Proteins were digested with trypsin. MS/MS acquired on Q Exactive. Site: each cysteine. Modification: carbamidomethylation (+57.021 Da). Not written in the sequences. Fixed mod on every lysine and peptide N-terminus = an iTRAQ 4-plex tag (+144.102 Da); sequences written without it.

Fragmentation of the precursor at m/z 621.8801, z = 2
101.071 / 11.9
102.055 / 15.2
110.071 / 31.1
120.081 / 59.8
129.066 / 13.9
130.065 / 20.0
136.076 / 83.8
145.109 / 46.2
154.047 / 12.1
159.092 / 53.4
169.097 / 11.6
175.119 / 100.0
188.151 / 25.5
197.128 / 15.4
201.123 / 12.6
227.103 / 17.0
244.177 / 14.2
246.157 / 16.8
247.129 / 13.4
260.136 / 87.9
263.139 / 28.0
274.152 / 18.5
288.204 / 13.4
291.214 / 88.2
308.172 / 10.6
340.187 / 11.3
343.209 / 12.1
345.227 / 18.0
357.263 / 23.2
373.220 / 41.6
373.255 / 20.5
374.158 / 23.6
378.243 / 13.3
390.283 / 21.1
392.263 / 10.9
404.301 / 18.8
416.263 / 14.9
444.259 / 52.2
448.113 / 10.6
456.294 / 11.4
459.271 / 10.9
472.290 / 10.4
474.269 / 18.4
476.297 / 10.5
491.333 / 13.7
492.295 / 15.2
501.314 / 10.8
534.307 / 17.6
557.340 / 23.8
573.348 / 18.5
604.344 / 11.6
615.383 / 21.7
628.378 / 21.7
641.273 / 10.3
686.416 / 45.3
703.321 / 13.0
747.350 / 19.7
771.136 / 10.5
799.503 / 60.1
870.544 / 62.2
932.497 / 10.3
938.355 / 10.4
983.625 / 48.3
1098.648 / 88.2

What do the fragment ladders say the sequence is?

The precursor at m/z 621.8801, charge 2+, has a neutral mass of 1241.746 Da.

For the y series, read from the C-terminus and start from water plus a proton (19.018):
y1 175.119: +156.101 = R
y3 373.255: +198.136 = perhaps V + V
y5 615.383: +242.128 = a gap consistent with E + L/I
y6 686.416: +71.033 = A
y7 799.503: +113.087 = L/I
y8 870.544: +71.041 = A
y9 983.625: +113.081 = L/I
Remaining mass between the last y ion and MH+: 259.13 = D with the terminal +144.10

b ions in order from the N-terminus, measured from a proton (1.007):
b1 260.136: +259.129 = D with the terminal +144.10
b2 373.220: +113.084 = L/I
b3 444.259: +71.039 = A
b4 557.340: +113.081 = L/I
b5 628.378: +71.038 = A

These singly charged ions give only part of the sequence: DLALA<gap 242.128><gap 198.136>R. L = Leu or Ile.

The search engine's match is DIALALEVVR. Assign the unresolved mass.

242.128 = LE (calculated 242.127)
198.136 = VV (calculated 198.137)
Calculated mass 1241.747 Da; observed 1241.746 Da.

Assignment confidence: 99%
Assignments:
- y1, 175.12
- b1, 260.14
- y8, 870.54
- y7, 799.50
- b3, 444.26
- y9, 983.63
- tag ion, 145.11
- y6, 686.42
- b2, 373.22
- b4, 557.34
- b5, 628.38
- y5, 615.38
- y3, 373.26
- a2, 345.23
- immonium E, 102.06
- a3, 416.26